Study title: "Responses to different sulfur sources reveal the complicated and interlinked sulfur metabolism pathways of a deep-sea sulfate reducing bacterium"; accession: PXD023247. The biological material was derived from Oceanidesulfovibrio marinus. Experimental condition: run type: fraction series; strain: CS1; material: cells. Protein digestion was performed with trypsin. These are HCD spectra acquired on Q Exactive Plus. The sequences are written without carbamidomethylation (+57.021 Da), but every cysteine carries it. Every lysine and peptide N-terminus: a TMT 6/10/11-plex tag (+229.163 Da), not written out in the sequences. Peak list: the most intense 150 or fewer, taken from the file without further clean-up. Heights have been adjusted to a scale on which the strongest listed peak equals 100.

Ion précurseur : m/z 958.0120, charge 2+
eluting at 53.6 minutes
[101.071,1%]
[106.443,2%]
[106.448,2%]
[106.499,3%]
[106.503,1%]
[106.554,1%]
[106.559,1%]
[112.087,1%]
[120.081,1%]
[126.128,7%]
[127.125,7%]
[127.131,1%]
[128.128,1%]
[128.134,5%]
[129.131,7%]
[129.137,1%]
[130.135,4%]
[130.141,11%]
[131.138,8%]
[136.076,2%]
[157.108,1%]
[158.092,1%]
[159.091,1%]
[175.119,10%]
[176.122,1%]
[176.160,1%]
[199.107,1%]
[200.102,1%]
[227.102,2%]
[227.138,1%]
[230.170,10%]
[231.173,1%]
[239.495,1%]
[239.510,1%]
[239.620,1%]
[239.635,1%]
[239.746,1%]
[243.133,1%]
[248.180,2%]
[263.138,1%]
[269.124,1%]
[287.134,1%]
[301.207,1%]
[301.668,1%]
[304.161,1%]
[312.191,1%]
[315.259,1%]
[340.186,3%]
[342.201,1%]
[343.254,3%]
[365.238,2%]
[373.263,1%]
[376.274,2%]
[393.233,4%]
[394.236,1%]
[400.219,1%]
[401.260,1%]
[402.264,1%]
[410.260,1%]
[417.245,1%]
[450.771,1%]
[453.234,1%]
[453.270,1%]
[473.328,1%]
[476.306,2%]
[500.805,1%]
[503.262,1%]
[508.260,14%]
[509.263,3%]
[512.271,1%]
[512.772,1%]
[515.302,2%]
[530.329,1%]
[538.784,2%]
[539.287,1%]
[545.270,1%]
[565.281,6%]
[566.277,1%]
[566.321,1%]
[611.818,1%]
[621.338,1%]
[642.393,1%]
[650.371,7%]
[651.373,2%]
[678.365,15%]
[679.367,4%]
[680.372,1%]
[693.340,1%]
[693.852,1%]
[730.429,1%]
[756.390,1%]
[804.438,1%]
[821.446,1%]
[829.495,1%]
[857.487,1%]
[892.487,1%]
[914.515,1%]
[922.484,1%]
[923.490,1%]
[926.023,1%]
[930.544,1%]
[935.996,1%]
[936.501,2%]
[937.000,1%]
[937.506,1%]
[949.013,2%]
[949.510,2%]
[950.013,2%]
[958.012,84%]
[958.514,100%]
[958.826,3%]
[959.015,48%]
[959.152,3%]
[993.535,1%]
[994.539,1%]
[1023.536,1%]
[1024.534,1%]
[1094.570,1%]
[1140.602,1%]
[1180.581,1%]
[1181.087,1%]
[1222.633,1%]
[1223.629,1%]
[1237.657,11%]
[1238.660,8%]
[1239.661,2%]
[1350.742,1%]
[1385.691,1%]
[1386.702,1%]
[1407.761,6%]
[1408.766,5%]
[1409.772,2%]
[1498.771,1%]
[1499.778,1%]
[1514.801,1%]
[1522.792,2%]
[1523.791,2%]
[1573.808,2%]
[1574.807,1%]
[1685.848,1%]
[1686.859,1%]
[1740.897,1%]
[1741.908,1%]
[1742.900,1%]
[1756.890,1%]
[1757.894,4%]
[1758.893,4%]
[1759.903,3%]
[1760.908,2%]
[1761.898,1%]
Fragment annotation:
Q immonium	101.071
R-NH3 immonium	112.087
F immonium	120.081
reporter ion	126.128
reporter ion	127.125
reporter ion	127.131
reporter ion	128.128
reporter ion	128.134
reporter ion	129.131
reporter ion	129.137
reporter ion	130.135
reporter ion	130.141
reporter ion	131.138
Y immonium	136.076
y1-H2O	157.108
y1-NH3	158.092
y1	175.119
y1 isotope	176.122
int AQ	200.102
tag ion	230.170
tag ion isotope	231.173
int LE	243.133
y2-NH3	287.134
y2	304.161
a1	365.238
b1	393.233
b1 isotope	394.236
y3-NH3	400.219
y3	417.245
b2	508.260
b2 isotope	509.263
y4	530.329
int PFTAQ	545.270
b3	565.281
a4	650.371
a4 isotope	651.373
b4	678.365
b4 isotope	679.367
b4 2nd isotope	680.372
y6	821.446
y7	892.487
b6	922.484
b6 isotope	923.490
precursor-H2O++	949.013
precursor-H2O++ isotope	949.510
precursor-H2O++ 2nd isotope	950.013
precursor++	958.012
precursor++ isotope	958.514
precursor++ 2nd isotope	959.015
y8	993.535
y8 isotope	994.539
b7	1023.536
b7 isotope	1024.534
b8	1094.570
y9	1140.602
b9	1222.633
b9 isotope	1223.629
y10	1237.657
y10 isotope	1238.660
y10 2nd isotope	1239.661
y11	1350.742
b10	1385.691
b10 isotope	1386.702
y12	1407.761
y12 isotope	1408.766
y12 2nd isotope	1409.772
b11	1498.771
b11 isotope	1499.778
y13	1522.792
y13 isotope	1523.791
b13	1740.897
b13 isotope	1741.908
b13 2nd isotope	1742.900
Peptide call: YDGLPFTAQYILER - 0.99
Molecular formula: C87[13C]4H136N19[15N]O25
Precursor error: +0.2 ppm
Precursor neutral mass: 1914.009 Da
Stretches of unproven order: none